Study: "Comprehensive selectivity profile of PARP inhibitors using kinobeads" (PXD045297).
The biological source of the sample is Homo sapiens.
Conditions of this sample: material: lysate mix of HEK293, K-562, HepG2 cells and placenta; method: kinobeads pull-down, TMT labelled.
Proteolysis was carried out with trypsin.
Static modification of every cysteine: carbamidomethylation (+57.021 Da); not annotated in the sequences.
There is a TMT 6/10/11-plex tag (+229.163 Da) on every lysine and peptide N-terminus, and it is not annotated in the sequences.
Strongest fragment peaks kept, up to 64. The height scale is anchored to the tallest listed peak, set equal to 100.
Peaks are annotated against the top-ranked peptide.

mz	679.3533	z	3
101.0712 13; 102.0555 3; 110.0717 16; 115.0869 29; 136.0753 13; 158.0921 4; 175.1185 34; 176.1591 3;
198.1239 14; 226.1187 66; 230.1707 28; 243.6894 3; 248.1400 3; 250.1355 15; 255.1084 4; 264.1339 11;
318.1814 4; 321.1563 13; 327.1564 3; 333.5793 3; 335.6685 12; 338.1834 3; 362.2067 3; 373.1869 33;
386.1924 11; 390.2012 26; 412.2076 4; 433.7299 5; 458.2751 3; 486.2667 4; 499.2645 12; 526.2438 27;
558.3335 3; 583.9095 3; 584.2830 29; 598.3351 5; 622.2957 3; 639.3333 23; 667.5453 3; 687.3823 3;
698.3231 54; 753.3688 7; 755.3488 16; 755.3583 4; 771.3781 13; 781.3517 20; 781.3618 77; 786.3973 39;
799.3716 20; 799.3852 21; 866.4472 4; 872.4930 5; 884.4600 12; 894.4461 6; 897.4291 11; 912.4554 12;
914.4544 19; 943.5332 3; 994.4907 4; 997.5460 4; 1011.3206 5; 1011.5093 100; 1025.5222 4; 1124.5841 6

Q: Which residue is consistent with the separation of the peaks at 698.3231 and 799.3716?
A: The interval measures 101.0485 and matches threonine (T), residue mass 101.0477.

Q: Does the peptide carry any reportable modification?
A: No modifications to list.

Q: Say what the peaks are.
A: 175.1185 [y1 +R], 338.1834 [y2 +Y], 526.2438 [y4 +GM], 639.3333 [y5 +L], 786.3973 [y6 +F], 914.4544 [y7 +Q], 1011.5093 [y8 +P], 1124.5841 [y9 +L], 390.2012 [b1 +C], 264.1339 [b2++ +H], 584.2830 [b3 +G], 698.3231 [b4 +N], 799.3716 [b5 +T], 912.4554 [b6 +L], 158.0921 [y1-NH3], 321.1563 [y2-NH3], 622.2957 [y5-NH3], 897.4291 [y7-NH3], 994.4907 [y8-NH3], 781.3618 [b5-H2O], 894.4461 [b6-H2O], 362.2067 [a1], 499.2645 [a2], 771.3781 [a5], 884.4600 [a6], 198.1239 [internal PQ-CO], 226.1187 [internal PQ], 318.1814 [internal FLG], 373.1869 [internal PQF], 101.0712 [Q immonium], 110.0717 [H immonium], 136.0753 [Y immonium], 230.1707 [tag ion]

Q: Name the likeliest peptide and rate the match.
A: {"CHGNTLLPQFLGMYR": "99%"}